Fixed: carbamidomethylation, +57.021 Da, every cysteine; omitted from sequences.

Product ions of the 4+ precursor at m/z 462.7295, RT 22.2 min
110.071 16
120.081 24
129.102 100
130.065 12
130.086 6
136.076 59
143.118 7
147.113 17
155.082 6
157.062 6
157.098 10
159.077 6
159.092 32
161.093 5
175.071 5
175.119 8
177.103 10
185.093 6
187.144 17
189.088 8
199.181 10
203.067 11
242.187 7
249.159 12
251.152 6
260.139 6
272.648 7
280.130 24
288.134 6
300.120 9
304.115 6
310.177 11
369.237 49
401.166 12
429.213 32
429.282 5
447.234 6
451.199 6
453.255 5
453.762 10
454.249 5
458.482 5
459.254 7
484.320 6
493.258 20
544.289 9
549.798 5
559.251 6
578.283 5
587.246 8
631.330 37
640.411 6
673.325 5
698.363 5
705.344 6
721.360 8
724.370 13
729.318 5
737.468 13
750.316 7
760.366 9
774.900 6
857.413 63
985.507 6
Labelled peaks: y1 at 147.11; y2 at 310.18; y3 at 447.23; y4 at 544.29; y4 2+ at 272.65; y5 at 631.33; y6 at 760.37; y7 at 857.41; y7 2+ at 429.21; y8 at 985.51; y8 2+ at 493.26; y9 2+ at 549.80; y11 2+ at 724.37; y12 2+ at 774.90; b2 at 185.09; b3 at 300.12; b4 at 401.17; b5 at 587.25; b6 at 750.32; y1-H2O at 129.10; y1-NH3 at 130.09; a2 at 157.10; a5 at 559.25; precursor-NH3 4+ at 458.48; SD-CO internal at 175.07; SD internal at 203.07; IK internal at 242.19; TW-CO internal at 260.14; TW internal at 288.13; SDT internal at 304.12; TWY internal at 451.20; imm H at 110.07; imm Y at 136.08; imm W at 159.09
Possible peptides:
  PSDTWYIKPESPHYK [0.99]
Modifications: none
Formula: C87H122N20O25
Calculated mass: 1846.8890 Da
Explained intensity: 65%
Bonds covered: 13 of 14
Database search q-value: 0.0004

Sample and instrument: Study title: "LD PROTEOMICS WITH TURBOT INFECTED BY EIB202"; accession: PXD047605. Sample species: Scophthalmus maximus. Liver homogenised in sucrose buffer, lipid droplets purified by ultracentrifugation and washing, proteins extracted; 4D label-free LC-MS/MS on Q Exactive HF. Conditions of this sample: material: liver lipid droplets; time: 48 hours post-injection; treatment: PBS injection (control). Enzyme used for proteolysis: trypsin. Spectra were recorded on Q Exactive HF using HCD fragmentation.